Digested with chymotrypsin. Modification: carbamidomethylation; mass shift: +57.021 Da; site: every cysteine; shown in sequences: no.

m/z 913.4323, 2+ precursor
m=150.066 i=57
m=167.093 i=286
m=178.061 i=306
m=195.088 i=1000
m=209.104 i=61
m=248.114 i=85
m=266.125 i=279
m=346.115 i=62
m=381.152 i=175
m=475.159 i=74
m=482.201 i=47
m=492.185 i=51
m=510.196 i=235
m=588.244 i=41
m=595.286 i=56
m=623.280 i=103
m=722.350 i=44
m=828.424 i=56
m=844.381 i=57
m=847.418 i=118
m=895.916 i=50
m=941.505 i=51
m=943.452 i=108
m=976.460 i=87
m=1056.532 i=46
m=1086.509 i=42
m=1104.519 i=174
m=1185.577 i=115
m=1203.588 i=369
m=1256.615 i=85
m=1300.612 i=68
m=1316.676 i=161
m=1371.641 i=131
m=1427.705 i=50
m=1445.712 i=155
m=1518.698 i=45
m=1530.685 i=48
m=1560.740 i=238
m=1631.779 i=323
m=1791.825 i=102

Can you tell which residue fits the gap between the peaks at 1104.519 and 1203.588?
Delta = 99.069; match: valine (V) (residue mass 99.068).

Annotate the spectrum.
847.42 -> y7; 976.46 -> y8; 1104.52 -> y9; 1203.59 -> y10; 1316.68 -> y11; 1445.71 -> y12; 1560.74 -> y13; 1631.78 -> y14; 195.09 -> b2; 266.13 -> b3; 381.15 -> b4; 510.20 -> b5; 623.28 -> b6; 722.35 -> b7; 1086.51 -> y9-H2O; 1185.58 -> y10-H2O; 1427.71 -> y12-H2O; 248.11 -> b3-H2O; 492.19 -> b5-H2O; 167.09 -> a2; 482.20 -> a5; 595.29 -> a6; 209.10 -> int HA

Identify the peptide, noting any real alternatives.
{"GHADEIVQERISDDEL": "99%"}

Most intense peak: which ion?
The ion at m/z 195.088 is b2, corresponding to the first 2 residues (GH), charge 1+.

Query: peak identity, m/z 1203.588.
It is y10 at m/z 1203.588: the last 10 residues (VQERISDDEL), charge 1+.

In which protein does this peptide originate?
T-complex protein 1 subunit alpha (cct-1, P41988), residues 349 to 364.